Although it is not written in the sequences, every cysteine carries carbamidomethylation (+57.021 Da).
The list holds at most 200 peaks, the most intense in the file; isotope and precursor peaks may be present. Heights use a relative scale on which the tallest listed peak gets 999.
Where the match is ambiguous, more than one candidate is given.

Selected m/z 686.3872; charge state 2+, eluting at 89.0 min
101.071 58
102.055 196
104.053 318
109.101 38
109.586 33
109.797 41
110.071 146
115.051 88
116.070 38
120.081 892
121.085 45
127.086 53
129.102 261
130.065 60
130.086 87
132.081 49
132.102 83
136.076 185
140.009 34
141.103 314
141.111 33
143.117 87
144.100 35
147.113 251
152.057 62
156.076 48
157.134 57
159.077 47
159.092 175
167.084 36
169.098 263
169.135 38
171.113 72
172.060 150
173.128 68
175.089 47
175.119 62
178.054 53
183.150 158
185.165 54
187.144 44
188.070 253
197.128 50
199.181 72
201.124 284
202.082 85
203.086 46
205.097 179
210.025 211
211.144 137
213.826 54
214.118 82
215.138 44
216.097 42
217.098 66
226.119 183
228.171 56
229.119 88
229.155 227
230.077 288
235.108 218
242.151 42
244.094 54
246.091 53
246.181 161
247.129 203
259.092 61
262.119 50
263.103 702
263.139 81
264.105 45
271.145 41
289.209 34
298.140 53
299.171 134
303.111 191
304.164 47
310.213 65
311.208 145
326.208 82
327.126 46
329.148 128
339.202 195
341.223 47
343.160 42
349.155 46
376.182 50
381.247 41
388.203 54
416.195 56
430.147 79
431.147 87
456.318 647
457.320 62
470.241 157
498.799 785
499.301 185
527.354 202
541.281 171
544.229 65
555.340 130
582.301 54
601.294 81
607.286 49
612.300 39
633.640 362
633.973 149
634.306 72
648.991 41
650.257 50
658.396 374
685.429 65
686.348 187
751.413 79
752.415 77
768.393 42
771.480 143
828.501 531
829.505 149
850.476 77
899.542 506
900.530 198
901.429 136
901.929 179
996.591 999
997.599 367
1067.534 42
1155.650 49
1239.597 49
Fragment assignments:
147.11,y1 +K
246.18,y2 +V
456.32,y4 +PL
527.35,y5 +A
658.40,y6 +M
771.48,y7 +L
828.50,y8 +G
899.54,y9 +A
996.59,y10 +P
498.80,y10++
555.34,y11++ +L
263.10,b2 +FD
376.18,b3 +L
601.29,b6 +PAG
129.10,y1-H2O
130.09,y1-NH3
228.17,y2-H2O
229.16,y2-NH3
235.11,a2
141.10,int PA-CO
143.12,int GL-CO
169.10,int PA
171.11,int GL
175.09,int MA-CO
183.15,int LP-CO
201.12,int DL-CO
203.09,int MA
211.14,int LP
226.12,int PAG
229.12,int DL
242.15,int AGL
310.21,int PLV
339.20,int LPAG
381.25,int APLV
470.24,int PAGLM
541.28,int PAGLMA
104.05,M immonium
120.08,F immonium
121.09,F immonium isotope
264.11,b2 isotope
457.32,y4 isotope
499.30,y10++ isotope
829.51,y8 isotope
997.60,y10 isotope
Top candidate: FDLPAGLMAPLVK, confident
Formula: C65H106N14O16S
Backbone bonds with an ion: 10 of 12

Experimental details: This one is from Homo sapiens. Conditions of this sample: material: lung tissue; clinical group: lung adenocarcinoma tumor; method: nanoLC-MS/MS, Q Exactive Plus, data-dependent, label-free. Spectra were acquired by HCD fragmentation.